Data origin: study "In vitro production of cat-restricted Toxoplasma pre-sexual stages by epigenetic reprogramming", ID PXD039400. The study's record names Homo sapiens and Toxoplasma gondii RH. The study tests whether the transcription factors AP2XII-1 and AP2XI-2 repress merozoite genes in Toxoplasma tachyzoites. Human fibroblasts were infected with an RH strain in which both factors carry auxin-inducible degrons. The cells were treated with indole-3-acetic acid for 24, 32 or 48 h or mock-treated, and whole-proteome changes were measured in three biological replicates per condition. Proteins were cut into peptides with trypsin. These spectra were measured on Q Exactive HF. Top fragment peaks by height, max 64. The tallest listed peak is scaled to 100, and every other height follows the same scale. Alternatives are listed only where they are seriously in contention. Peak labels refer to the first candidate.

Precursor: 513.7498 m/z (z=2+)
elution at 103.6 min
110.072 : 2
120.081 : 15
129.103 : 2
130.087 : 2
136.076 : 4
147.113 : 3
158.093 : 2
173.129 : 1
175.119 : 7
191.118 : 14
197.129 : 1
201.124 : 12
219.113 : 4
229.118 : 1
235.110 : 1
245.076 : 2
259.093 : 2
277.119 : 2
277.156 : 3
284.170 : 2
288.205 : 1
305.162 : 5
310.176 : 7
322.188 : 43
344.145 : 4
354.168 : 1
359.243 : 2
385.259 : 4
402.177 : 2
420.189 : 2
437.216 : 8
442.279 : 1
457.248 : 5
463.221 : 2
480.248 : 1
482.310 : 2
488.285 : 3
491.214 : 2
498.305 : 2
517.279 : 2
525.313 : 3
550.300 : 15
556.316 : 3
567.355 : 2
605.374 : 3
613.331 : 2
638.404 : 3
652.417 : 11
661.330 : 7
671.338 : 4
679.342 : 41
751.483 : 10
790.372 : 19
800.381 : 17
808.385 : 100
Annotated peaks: 120.081 [Imm-F] | 158.093 [y1-NH3] | 175.119 [y1] | 191.118 [a2] | 201.124 [int. LD-CO] | 219.113 [b2] | 229.118 [int. LD] | 259.093 [int. EE] | 277.119 [int. FE] | 305.162 [y2-NH3] | 322.188 [y2] | 420.189 [y3-NH3] | 437.216 [y3] | 550.300 [y4] | 661.330 [y5-H2O] | 679.342 [y5] | 790.372 [y6-H2O] | 808.385 [y6]
Candidate sequences:
1) AFEELDFR (confidence 0.99)
PTMs: none
Precursor error: +3.1 ppm
Protein match: Glycerol-3-phosphate dehydrogenase (BN1205_049240, B9QNV3)
Protein positions: 127-134
Organism: Toxoplasma gondii
Observed mass: 1025.485 Da
Order taken from the database: A1-F2